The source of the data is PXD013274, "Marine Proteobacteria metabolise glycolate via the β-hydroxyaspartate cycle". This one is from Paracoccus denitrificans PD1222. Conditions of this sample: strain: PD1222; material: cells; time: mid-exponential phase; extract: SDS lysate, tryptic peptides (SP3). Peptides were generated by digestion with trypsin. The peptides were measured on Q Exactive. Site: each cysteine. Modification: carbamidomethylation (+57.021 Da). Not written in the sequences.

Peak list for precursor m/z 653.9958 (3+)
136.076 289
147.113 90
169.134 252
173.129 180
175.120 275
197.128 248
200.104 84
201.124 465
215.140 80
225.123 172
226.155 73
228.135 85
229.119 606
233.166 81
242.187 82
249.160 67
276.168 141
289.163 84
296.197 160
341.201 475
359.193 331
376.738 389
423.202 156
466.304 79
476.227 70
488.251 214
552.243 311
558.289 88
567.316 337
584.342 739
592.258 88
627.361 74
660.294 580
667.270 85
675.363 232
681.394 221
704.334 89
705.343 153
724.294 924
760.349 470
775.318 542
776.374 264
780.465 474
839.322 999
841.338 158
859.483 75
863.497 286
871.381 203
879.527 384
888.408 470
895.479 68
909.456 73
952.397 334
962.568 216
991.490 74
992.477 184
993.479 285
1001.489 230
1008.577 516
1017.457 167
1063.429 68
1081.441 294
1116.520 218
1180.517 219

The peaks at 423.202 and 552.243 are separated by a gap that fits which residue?
That is a gap of 129.041, so it matches glutamate (E) (residue mass 129.043).

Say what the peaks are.
- 169.134: int. PV-28
- 175.120: y1
- 197.128: int. PV
- 201.124: int. VE-28
- 229.119: int. VE
- 242.187: b2
- 276.168: y2
- 296.197: int. PVV
- 341.201: b6^2
- 423.202: y3
- 488.251: y4-64
- 552.243: y4
- 567.316: b5-17
- 584.342: b5
- 660.294: y6-64
- 667.270: y5
- 681.394: b6
- 724.294: y6
- 775.318: y7-64
- 780.465: b7
- 839.322: y7
- 879.527: b8
- 888.408: y8-64
- 952.397: y8
- 1008.577: b9
- 1017.457: y9-64
- 1063.429: y9-18
- 1081.441: y9
- 1116.520: y10-64
- 1180.517: y10

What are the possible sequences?
IKVENPVVELDGDEM(ox)TR
Assignment confidence: 99%
Could also be: none

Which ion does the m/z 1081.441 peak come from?
The annotation at m/z 1081.441 is y9, which stands for the last 9 residues (ELDGDEMTR), charge 1+.